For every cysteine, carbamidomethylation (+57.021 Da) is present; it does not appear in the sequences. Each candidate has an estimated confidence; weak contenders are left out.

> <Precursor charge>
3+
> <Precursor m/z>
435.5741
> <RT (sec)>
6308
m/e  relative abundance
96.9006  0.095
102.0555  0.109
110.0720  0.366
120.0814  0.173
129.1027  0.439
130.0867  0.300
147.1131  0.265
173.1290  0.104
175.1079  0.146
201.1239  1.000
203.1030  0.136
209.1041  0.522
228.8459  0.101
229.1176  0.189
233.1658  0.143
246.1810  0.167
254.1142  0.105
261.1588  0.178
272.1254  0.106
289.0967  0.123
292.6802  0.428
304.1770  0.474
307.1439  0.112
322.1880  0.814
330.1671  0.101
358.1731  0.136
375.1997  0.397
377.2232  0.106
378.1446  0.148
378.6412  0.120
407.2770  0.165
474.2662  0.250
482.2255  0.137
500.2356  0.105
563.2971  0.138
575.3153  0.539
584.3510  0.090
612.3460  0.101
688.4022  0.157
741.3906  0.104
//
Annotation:
147.1131,y1 +K
261.1588,y2 +N
375.1997,y3 +N
474.2662,y4 +V
575.3153,y5 +T
688.4022,y6 +L
229.1176,b2 +DI
330.1671,b3 +T
129.1027,y1-H2O
130.0867,y1-NH3
358.1731,y3-NH3
500.2356,b5-H2O
201.1239,a2
Best match: DITTSVLTVNNK, probability 0.99
Modified residues: none
Formula: C55H97N15O21
Calculated monoisotopic mass: 1303.6983 Da
Error: +1.6 ppm
Matched intensity: 43%
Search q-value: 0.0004
Measured neutral mass: 1303.700 Da
Residues whose order the peaks leave open: D1-I2, T4-V6

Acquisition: The sample comes from Mus musculus. Protein cleavage by trypsin. The measurements used Q Exactive as the mass spectrometer and HCD for fragmentation.